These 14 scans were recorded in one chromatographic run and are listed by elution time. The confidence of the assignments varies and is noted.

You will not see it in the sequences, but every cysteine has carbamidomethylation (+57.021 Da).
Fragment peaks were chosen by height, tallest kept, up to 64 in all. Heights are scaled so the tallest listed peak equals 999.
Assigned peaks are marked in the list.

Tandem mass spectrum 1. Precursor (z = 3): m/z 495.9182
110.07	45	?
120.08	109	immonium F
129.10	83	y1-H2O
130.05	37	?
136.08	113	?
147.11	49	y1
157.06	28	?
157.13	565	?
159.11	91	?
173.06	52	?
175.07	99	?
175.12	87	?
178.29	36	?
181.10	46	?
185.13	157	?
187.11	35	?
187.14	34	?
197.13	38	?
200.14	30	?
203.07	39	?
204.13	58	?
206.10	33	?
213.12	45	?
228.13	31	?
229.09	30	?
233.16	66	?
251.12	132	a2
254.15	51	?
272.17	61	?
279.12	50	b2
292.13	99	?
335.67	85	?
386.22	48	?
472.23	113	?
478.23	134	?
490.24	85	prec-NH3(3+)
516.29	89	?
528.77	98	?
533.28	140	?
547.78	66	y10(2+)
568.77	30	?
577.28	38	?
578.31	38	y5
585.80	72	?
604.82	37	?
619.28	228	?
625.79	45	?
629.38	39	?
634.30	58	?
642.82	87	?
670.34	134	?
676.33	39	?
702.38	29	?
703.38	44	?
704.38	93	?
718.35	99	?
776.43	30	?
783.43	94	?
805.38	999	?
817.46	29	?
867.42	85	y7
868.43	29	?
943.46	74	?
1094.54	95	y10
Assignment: MFIGGLSW(+15.99)DTSKK (40%); other (60%)

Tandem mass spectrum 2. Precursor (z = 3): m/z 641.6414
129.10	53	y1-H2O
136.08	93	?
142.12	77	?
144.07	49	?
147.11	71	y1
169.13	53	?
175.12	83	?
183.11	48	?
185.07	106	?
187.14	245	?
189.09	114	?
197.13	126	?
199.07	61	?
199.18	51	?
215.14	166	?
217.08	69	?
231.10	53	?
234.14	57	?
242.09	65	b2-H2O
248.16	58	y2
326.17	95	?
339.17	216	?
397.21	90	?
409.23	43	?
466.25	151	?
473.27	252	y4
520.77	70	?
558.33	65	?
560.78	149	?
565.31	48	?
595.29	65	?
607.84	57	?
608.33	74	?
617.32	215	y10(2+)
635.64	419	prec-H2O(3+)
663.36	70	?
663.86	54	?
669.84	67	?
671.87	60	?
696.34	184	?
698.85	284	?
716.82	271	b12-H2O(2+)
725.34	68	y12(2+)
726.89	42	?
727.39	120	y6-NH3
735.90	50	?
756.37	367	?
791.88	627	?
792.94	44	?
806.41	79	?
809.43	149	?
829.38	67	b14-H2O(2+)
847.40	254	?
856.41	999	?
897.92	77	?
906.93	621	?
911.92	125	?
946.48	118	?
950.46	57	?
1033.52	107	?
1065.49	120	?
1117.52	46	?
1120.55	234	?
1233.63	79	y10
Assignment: W(+15.99)GTLTDCVVMRDPQTK (35%); other (65%)

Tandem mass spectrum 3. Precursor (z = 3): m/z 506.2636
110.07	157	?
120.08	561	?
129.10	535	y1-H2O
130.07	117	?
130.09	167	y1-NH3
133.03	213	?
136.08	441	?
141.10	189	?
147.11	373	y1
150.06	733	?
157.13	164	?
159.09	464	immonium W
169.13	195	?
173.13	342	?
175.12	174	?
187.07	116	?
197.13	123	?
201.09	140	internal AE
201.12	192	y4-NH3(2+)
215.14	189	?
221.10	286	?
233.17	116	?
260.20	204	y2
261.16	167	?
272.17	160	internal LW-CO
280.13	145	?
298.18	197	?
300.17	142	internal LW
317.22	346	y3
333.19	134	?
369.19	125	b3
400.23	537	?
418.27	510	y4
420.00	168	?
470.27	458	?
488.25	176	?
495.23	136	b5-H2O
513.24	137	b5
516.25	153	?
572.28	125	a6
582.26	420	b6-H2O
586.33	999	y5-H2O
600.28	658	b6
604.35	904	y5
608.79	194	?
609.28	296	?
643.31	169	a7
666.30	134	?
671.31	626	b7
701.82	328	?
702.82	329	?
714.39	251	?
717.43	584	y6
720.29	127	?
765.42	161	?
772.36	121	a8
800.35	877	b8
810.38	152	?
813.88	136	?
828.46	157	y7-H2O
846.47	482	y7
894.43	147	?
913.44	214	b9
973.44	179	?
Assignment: RPDGSSAELWTGIK (99%)
Mods: none | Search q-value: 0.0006 | Cleavage: one end was not made by the enzyme | Stretches of unproven order: R1-D3, G4-S5

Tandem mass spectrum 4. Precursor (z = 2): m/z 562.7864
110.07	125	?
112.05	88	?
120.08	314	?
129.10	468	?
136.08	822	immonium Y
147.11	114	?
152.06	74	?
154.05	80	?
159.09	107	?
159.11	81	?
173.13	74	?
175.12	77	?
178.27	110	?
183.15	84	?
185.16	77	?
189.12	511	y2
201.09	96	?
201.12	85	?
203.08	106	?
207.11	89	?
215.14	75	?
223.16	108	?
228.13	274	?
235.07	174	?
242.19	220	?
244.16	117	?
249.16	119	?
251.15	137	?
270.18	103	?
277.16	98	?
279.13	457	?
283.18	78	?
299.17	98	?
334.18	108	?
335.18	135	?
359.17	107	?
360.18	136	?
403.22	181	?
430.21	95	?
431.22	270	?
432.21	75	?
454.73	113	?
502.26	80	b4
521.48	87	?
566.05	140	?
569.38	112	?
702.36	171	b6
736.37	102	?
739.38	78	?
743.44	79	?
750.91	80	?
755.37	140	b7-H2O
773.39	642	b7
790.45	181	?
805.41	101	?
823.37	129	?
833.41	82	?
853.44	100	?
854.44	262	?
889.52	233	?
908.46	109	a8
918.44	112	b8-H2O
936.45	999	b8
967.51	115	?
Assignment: MKEIAEAYLG (60%); other (40%)

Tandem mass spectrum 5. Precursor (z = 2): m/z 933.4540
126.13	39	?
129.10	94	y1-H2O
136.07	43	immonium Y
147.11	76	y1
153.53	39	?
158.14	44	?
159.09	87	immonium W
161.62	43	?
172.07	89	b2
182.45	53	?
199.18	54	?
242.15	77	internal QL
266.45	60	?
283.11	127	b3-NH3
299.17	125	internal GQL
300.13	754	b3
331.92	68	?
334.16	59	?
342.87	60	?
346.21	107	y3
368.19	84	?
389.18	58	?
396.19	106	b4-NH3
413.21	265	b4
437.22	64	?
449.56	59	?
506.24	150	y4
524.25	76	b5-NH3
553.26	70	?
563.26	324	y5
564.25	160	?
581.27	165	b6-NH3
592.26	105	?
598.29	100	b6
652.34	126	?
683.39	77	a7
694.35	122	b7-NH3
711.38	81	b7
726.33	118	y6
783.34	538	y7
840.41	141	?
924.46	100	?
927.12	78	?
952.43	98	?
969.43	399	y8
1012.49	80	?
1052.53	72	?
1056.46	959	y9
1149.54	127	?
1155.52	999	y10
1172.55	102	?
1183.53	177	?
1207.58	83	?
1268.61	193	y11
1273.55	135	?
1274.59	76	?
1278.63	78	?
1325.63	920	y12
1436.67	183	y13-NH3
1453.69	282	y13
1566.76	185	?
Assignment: NGQLQGIVSWGYGCAQK (99%)
Mods: only the fixed ones | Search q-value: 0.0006 | Cleavage: one end was not made by the enzyme | Stretches of unproven order: N1-G2, A15-Q16

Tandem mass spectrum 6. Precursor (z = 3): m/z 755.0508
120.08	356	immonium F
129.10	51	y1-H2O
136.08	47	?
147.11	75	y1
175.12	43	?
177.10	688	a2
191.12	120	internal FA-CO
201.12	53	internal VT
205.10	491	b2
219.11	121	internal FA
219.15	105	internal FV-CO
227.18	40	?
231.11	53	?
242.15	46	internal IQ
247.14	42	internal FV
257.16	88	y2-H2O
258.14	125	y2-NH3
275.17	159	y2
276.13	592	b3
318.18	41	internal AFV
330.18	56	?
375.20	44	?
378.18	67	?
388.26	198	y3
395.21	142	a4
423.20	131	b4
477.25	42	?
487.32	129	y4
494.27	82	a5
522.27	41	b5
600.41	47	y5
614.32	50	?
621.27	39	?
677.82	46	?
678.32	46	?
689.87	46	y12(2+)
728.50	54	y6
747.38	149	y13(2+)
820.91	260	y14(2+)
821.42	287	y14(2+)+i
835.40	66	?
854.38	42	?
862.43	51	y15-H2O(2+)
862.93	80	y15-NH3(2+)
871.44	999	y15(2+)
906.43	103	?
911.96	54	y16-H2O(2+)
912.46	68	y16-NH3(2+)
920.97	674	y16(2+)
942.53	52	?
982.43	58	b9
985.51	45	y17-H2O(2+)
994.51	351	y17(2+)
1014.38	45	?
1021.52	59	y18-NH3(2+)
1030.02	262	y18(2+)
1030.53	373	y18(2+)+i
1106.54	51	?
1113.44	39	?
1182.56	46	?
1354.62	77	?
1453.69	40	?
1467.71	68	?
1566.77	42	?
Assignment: GFAFVTFDD(-18.01)HDSVDKIVIQK (35%); GFAFVTFDDHD(-18.01)SVDKIVIQK (20%); GFAFVTFDDHDSVD(-18.01)KIVIQK (20%); GFAFVTFDDHDS(-18.01)VDKIVIQK (5%); other (20%)
Too few site-determining ions to place the modification firmly.

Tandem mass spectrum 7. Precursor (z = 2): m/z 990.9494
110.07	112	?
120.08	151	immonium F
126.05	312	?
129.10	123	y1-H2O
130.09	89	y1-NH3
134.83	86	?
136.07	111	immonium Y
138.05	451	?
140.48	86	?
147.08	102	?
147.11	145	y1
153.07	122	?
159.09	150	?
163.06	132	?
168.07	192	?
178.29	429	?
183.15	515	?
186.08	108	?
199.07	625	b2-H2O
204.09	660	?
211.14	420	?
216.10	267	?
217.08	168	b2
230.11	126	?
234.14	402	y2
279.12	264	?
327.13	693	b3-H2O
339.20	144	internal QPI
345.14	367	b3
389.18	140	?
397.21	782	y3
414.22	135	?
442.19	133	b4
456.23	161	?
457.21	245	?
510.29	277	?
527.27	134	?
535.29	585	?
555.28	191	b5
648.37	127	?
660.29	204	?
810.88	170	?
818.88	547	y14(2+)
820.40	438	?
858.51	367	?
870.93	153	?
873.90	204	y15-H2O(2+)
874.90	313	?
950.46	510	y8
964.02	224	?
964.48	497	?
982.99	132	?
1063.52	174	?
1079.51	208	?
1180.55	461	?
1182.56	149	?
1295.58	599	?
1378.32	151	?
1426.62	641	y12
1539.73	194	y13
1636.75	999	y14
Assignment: N(+0.98)TQPIM(+15.99)NTNGSYFVYSK (95%)
Mods: deamidation on N1 and oxidation on M6 | Stretches of unproven order: N1-T2, M6-N9, G10-V14

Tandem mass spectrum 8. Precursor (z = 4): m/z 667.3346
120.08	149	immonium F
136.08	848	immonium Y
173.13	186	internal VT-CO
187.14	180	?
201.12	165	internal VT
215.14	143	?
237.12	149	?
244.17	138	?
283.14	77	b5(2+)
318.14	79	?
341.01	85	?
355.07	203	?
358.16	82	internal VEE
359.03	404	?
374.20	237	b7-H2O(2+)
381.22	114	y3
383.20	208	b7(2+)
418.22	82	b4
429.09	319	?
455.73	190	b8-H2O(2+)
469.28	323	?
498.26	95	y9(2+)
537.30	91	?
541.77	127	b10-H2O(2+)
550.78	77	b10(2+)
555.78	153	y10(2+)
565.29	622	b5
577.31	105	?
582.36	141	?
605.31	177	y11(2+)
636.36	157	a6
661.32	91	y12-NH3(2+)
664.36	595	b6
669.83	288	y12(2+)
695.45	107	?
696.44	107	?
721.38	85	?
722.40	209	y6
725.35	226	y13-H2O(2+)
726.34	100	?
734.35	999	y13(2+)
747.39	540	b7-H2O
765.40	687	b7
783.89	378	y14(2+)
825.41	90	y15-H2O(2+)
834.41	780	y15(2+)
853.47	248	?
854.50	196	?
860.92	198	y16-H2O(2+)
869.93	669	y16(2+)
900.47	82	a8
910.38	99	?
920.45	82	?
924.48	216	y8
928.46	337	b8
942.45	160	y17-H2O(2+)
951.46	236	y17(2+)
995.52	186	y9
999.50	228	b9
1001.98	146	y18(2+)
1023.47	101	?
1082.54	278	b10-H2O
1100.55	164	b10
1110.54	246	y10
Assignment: RGFGFVTYATVEEVDAAMNARPHK (99%)
Mods: none | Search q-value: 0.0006 | Cleavage: one end was not made by the enzyme | Stretches of unproven order: R1-G4, A17-M18, N19-R21, P22-K24

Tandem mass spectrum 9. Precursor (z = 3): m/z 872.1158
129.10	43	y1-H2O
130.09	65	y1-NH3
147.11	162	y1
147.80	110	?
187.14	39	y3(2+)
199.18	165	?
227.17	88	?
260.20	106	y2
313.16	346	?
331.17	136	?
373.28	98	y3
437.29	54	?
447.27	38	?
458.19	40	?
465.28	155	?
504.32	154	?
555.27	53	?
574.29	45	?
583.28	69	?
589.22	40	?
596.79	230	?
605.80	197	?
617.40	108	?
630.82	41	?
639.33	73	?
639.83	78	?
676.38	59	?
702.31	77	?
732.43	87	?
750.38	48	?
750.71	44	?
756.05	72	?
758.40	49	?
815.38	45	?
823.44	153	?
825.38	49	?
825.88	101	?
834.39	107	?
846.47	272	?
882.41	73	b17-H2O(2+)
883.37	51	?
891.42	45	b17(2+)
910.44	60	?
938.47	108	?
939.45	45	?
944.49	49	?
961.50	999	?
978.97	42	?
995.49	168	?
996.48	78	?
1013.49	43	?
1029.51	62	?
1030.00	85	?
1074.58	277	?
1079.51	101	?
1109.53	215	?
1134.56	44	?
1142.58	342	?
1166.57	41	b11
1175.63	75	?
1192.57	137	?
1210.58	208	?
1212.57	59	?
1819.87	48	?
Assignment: MRPGGERPVEGGACNGRSELELLK with an M+2 precursor (85%); other (15%)
Mods: only the fixed ones | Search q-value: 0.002 | Stretches of unproven order: M1-G11, G12-R17, S18-E21

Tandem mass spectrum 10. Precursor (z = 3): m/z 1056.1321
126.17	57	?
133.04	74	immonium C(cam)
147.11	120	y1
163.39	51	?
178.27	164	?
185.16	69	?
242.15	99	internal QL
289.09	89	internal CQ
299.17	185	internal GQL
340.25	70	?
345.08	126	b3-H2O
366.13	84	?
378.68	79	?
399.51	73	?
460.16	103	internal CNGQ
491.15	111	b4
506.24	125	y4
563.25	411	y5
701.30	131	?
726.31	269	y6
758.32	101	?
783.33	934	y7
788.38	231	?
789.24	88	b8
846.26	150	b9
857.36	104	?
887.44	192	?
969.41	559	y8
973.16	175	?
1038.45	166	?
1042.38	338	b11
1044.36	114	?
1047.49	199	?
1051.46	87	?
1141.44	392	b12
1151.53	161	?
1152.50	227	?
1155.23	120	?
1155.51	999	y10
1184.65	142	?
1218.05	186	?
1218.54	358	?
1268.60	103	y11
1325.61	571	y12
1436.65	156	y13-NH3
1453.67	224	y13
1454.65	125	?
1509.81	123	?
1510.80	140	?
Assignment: DSCQGD(-18.01)SGGPVVCNGQLQGIVSWGYGCAQK (60%); DSCQGDS(-18.01)GGPVVCNGQLQGIVSWGYGCAQK (20%); other (20%)
Too few site-determining ions to place the modification firmly.

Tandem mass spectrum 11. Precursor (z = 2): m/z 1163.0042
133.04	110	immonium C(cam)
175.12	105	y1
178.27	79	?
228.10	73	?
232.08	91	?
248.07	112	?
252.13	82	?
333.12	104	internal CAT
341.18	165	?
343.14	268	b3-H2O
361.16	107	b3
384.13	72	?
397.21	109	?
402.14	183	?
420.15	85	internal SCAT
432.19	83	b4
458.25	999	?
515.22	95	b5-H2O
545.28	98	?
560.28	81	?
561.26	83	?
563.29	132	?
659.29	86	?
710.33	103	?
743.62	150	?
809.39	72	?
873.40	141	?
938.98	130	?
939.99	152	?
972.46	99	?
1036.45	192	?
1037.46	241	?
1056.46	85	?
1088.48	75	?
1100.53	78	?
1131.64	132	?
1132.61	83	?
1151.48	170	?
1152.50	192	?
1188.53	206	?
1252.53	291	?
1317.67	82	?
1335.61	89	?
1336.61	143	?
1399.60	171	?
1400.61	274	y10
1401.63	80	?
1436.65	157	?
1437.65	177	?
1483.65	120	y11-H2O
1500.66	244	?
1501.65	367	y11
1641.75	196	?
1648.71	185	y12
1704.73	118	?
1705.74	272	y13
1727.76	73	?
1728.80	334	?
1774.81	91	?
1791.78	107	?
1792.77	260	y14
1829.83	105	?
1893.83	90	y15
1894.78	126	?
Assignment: LSCATSGFTFSD(-18.01)YWMEWVR (20%); LSCATSGFTFSDYWME(-18.01)WVR (10%); LSCATSGFTFS(-18.01)DYWMEWVR (5%); other (65%)
Too few site-determining ions to place the modification firmly.

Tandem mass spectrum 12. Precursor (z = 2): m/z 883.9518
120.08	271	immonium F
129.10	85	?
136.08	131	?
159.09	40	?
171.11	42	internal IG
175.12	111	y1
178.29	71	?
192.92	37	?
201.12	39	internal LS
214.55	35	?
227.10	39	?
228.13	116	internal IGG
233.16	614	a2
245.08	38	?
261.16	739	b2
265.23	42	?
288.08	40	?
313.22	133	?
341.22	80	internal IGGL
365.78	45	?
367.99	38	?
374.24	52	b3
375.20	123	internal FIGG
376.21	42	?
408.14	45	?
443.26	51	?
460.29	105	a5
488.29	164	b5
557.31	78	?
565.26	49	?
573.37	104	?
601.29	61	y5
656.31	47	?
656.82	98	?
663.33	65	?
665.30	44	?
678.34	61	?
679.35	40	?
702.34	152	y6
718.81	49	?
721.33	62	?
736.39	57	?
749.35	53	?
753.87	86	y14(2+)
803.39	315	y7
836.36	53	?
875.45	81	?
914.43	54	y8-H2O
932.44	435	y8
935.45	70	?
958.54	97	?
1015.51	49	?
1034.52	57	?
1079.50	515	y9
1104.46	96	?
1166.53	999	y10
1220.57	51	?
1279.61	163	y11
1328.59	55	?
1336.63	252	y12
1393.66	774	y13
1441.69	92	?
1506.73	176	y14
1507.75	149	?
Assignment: LFIGGLSFETTD(-18.01)ESLR (50%); LFIGGLSFETTDE(-18.01)SLR (20%); LFIGGLSFETTDES(-18.01)LR (15%); other (15%)
Too few site-determining ions to place the modification firmly.

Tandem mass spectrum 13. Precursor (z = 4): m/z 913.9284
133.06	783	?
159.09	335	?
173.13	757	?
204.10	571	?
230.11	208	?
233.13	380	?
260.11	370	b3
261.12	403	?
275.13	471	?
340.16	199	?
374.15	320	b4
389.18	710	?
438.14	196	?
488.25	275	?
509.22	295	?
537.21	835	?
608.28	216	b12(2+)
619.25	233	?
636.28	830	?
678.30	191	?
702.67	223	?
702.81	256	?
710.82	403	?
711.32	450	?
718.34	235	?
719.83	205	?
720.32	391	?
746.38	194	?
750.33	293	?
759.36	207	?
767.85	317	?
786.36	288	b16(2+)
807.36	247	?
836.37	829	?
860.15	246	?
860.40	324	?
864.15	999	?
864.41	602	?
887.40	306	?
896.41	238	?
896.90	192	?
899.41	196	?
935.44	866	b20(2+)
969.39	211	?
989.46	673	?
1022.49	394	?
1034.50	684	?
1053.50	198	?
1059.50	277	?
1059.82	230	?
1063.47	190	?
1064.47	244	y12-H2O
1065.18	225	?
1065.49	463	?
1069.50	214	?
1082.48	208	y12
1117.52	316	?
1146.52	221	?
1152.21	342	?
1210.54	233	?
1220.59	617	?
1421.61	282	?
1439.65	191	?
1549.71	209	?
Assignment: MGANSLERMGPAMGPALGAGIERMGLAMGGGGGASFDR with an M+2 precursor (55%); MGAN(+0.98)SLERMGPAMGPALGAGIERMGLAMGGGGGASFDR with an M+1 precursor (5%); other (40%)
Either deamidation, or the instrument picked a heavier isotope.

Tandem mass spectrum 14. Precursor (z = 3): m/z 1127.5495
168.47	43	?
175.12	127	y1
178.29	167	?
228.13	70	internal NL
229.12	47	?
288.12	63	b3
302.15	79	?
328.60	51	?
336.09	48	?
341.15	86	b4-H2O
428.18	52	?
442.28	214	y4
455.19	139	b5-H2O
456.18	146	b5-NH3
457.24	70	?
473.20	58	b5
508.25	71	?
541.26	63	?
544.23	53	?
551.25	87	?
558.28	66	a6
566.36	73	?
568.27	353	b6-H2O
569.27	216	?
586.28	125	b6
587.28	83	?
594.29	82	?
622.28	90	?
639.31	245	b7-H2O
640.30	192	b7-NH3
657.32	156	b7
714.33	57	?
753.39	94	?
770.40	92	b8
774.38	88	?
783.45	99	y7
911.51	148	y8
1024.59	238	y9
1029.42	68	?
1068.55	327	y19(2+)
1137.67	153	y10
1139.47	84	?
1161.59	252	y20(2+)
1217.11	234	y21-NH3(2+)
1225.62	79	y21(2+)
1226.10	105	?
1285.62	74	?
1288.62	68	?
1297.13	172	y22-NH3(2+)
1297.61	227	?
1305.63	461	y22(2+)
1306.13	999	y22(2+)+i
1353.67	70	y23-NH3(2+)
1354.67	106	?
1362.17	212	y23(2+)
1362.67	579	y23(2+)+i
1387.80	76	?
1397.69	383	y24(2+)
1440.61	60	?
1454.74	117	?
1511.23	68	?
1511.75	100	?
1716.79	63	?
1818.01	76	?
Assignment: ETGANLAICQWGFDDEANHLLLQNNLPAVR with an M+1 precursor (65%); ETGANLAICQ(+0.98)WGFDDEANHLLLQNNLPAVR (25%)
Either deamidation, or the instrument picked a heavier isotope.

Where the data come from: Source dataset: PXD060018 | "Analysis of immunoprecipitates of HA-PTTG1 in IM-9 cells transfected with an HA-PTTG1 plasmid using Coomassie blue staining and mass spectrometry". The sample comes from Homo sapiens. Experimental condition: strain: IM-9; material: cells; genotype: overexpression of HA-PTTG1; treatment: anti-HA immunoprecipitation (bait HA-PTTG1); extract: anti-HA agarose immunoprecipitate, SDS-PAGE gel bands. Proteins were proteolysed with trypsin. Peptides were fragmented with HCD and the spectra were recorded on LTQ Orbitrap.